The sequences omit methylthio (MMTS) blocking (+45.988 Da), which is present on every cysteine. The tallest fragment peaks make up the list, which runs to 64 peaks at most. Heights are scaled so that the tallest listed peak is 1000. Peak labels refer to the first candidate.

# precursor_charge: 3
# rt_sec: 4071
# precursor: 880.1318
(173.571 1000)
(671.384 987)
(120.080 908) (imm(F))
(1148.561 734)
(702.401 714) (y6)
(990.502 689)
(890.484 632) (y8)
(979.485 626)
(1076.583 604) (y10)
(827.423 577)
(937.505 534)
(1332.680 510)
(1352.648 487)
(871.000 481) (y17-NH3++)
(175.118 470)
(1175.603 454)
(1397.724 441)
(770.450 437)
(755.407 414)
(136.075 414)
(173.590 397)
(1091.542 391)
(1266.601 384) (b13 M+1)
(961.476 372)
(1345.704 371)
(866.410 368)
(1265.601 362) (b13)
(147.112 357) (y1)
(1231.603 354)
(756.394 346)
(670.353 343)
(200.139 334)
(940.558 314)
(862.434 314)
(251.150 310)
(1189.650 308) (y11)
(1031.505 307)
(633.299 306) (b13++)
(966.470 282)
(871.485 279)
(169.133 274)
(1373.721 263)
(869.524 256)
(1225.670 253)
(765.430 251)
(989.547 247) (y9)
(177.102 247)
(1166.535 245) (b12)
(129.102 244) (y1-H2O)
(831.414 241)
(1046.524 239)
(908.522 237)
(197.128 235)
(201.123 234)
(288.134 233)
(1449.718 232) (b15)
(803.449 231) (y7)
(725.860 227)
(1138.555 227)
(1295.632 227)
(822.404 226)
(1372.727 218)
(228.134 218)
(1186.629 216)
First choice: GANPGFHEAIGDVLALSVSTPAHLHK
Est. probability: 0.90
Mods: none | Elemental formula: C118H184N34O35 | Calculated mass: 2637.3663 Da | Explained intensity: 25% | Bonds covered: 9 of 25 | Observed mass: 2637.374 Da

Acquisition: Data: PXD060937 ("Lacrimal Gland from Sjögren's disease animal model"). Species: Mus musculus. The study compares the lacrimal gland proteome of a mouse model of Sjögren's disease and aqueous-deficient dry eye with wild-type control mice. Lacrimal glands from 38-week-old male NOD-derived NOR/LtJ mice and age- and sex-matched BALB/c controls were analysed by label-free quantitative proteomics. Conditions of this sample: material: lacrimal gland; strain: NOR/LtJ (NOD-derived); health: Sjögren's disease model (dry eye); time: 38 weeks of age; extract: urea lysate, S-Trap tryptic digest. The peptides come from proteins digested with trypsin. Acquisition: HCD on Orbitrap Fusion ETD.